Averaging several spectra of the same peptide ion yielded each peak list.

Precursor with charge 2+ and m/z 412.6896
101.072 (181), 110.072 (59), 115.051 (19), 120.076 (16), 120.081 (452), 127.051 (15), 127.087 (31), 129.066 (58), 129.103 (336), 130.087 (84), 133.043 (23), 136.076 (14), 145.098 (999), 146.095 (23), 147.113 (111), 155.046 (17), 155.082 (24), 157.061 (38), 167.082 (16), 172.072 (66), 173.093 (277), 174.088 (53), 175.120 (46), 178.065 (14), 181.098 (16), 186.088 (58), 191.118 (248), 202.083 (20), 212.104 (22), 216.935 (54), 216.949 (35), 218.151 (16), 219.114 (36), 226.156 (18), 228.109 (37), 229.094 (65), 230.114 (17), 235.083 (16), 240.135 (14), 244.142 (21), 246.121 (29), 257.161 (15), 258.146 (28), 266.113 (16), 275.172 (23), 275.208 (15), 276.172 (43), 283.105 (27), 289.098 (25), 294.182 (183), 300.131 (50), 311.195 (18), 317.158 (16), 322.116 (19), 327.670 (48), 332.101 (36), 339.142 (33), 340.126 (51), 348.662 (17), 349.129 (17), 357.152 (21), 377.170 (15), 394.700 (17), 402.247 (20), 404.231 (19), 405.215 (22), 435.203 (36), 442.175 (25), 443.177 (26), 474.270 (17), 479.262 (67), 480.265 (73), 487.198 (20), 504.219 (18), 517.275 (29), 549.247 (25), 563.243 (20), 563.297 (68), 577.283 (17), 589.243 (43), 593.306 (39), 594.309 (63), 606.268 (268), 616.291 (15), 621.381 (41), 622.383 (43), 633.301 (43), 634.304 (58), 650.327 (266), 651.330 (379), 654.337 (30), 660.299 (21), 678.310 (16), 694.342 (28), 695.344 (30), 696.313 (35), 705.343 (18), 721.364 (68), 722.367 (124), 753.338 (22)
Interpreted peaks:
y1 +K: 147.113
y2 +Q: 275.172
y3 +C(cam): 435.203
y4 +N: 549.247
y5 +G: 606.268
y6 +F: 753.338
y6^2+: 377.170
b2 +AF: 219.114
y1-H2O: 129.103
y1-NH3: 130.087
y2-H2O: 257.161
y2-NH3: 258.146
y5-NH3: 589.243
a2: 191.118
internal GNC(cam): 332.101
immonium Q: 101.072
immonium F: 120.081
immonium C(cam): 133.043
Candidates, best first:
1) AFGNC(cam)QK, probability 0.99
PTMs: carbamidomethylation on C5
Calculated monoisotopic mass: 823.3647 Da
Explained intensity: 30%
Bond coverage: 6 of 6
Protein match: Uncharacterized protein YfeY (yfeY, P76537)
Organism: Escherichia coli

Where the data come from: The material is from Escherichia coli. Fragmentation was carried out by HCD.